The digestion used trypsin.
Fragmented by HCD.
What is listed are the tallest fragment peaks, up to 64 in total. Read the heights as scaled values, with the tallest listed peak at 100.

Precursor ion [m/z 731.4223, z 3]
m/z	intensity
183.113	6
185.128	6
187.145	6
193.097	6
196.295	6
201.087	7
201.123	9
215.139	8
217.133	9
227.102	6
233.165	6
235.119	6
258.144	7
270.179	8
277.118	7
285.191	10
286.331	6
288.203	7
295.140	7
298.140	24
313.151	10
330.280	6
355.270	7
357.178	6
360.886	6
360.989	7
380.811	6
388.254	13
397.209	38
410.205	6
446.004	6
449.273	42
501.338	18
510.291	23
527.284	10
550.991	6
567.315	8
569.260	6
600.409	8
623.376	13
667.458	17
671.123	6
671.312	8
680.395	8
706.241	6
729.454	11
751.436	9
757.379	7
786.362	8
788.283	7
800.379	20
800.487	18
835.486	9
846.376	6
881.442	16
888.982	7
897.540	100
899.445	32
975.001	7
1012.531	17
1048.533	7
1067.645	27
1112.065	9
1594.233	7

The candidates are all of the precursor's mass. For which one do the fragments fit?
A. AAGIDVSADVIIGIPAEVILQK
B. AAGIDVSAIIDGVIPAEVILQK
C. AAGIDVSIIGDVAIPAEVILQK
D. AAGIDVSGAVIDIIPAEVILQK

Chosen: A (AAGIDVSADVIIGIPAEVILQK). Looking at matched b and y ions, we get 12 for A, 8 for B, 9 for C and 8 for D.

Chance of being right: 99%
Peak assignments: 201.087 [int. AE], 258.144 [y2-NH3], 298.140 [int. PAE], 357.178 [int. AGID], 388.254 [y3], 397.209 [int. PAEV], 410.205 [b5-H2O], 449.273 [y8^2], 501.338 [y4], 510.291 [int. PAEVI], 527.284 [b6], 600.409 [y5], 623.376 [int. PAEVIL], 729.454 [y6], 800.379 [b9], 800.487 [y7], 881.442 [b10-H2O], 897.540 [y8], 899.445 [b10], 1012.531 [b11], 1067.645 [y10]